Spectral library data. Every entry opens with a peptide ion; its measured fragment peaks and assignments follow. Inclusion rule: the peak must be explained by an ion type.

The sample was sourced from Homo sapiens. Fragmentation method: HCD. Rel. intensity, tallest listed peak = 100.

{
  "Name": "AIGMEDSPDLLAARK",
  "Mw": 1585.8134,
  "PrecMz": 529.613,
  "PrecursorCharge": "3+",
  "mz_array": [129.103,130.087,143.118,147.113,157.134,161.075,171.113,185.129,189.070,201.124,213.088,227.066,229.119,242.150,245.077,261.092,300.120,303.214,314.099,318.112,332.108,374.252,433.139,445.289,558.374,671.458,786.482,883.538,970.569,1085.599,1214.637],
  "intensity_array": [5,3,4,5,100,17,4,24,15,6,5,2,3,11,4,4,2,2,5,4,3,6,3,17,14,11,4,31,11,11,7],
  "ann": ["y1-H2O","y1-NH3","internal IG-CO","y1","a2","internal GM-CO","internal IG","b2","internal GM","internal DL-CO","internal PD","internal ED-H2O","internal DL","b3","internal ED","internal ME","internal DSP","y2","internal EDS-H2O","internal GME","internal EDS","y3","internal GMED","y4","y5","y6","y7","y8","y9","y10","y11"]
}
Posterior probability: 99%

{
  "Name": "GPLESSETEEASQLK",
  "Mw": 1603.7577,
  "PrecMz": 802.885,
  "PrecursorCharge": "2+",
  "mz_array": [127.087,129.102,130.086,147.113,155.082,183.149,211.144,216.098,240.171,242.187,250.155,260.197,268.166,340.187,369.213,388.256,397.209,475.288,546.325,675.368,905.458,1034.502,1121.532,1208.565,1319.597,1337.609,1450.690],
  "intensity_array": [66,18,8,19,100,19,17,10,23,10,16,25,40,12,15,10,15,27,26,18,22,14,28,54,12,31,12],
  "ann": ["a2","y1-H2O","y1-NH3","y1","b2","internal PL-CO","internal PL","internal SQ","a3","y2-H2O","b3-H2O","y2","b3","internal PLE","a4","y3","b4","y4","y5","y6","y8","y9","y10","y11","y12-H2O","y12","y13"]
}
Posterior probability: 99%

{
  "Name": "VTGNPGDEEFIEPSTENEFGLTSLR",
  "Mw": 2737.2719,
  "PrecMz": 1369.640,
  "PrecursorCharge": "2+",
  "mz_array": [173.128,175.118,201.123,240.133,270.108,273.120,344.191,372.187,375.234,399.150,406.162,476.283,509.236,528.194,623.274,624.264,641.290,646.388,675.260,753.305,770.332,793.457,881.361,882.349,899.378,922.507,1029.421,1036.541,1046.442,1142.503,1159.530,1165.593,1175.054,1175.535,1184.057,1266.628,1271.542,1288.575,1353.671,1432.708,1450.717,1561.757,1579.757,1692.843,1839.915,2367.102],
  "intensity_array": [3,6,6,2,13,4,2,7,7,12,2,9,2,16,2,3,4,10,13,4,6,8,3,6,7,4,4,7,7,4,4,4,3,3,12,4,3,5,4,4,100,7,43,14,11,2],
  "ann": ["a2","y1","b2","b3-H2O","internal PGD","internal TGN","a4","b4","y3","internal PGDE","internal EEF","y4","b6-NH3","internal PGDEE","b7-H2O","b7-NH3","b7","y6","internal PGDEEF","b8-NH3","b8","y7","b9-H2O","b9-NH3","b9","y8","b10-NH3","y9","b10","b11-NH3","b11","y10","y21-H2O++","y21-NH3++","y21++","y11","b12-NH3","b12","y12","y13-H2O","y13","y14-H2O","y14","y15","y16","y21"]
}
Posterior probability: 99%

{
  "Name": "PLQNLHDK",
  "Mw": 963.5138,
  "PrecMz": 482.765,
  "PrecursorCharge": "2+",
  "mz_array": [110.072,129.102,130.087,147.113,183.149,211.145,225.098,242.151,243.108,244.130,251.151,253.093,262.141,339.204,356.191,365.193,366.178,368.688,381.188,399.199,434.241,453.245,469.275,473.757,480.221,493.255,512.283,538.336,566.329,609.298,626.328,703.386,736.374,737.361,754.386,867.468],
  "intensity_array": [12,9,6,10,100,21,3,2,2,2,3,19,22,8,9,5,5,2,8,27,5,3,2,2,4,2,11,5,6,8,19,2,17,38,20,28],
  "ann": ["Imm-H","y1-H2O","y1-NH3","y1","a2","b2","internal HD-CO","internal LQ","internal QN","y2-H2O","internal LH","internal HD","y2","b3","internal LQN","internal NLH","internal LHD","y6-H2O++","y3-H2O","y3","y7++","b4","internal LQNL","precursor-H2O++","internal NLHD","internal QNLH","y4","a5","b5","y5-NH3","y5","b6","y6-H2O","y6-NH3","y6","y7"]
}
Posterior probability: 99%

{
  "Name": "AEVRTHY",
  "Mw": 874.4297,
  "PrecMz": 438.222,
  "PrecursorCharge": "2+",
  "mz_array": [102.055,110.071,136.075,173.091,182.080,201.086,239.113,319.139,338.181,347.684,393.697,402.702,429.217,456.255,494.282,529.307,539.293,557.302,559.260,576.285,658.328,666.364,675.355,694.360,786.389,787.367,804.397],
  "intensity_array": [19,47,89,71,52,49,5,18,57,44,11,35,10,19,16,17,5,36,7,29,17,25,100,97,6,5,50],
  "ann": ["Imm-E","Imm-H","Imm-Y","a2","y1","b2","internal TH","y2","y5++","b6++","y6-H2O++","y6++","precursor-H2O++","b4","internal VRTH","a5","b5-H2O","b5","y4-NH3","y4","y5-NH3","a6","y5","b6","y6-H2O","y6-NH3","y6"]
}
Posterior probability: 99%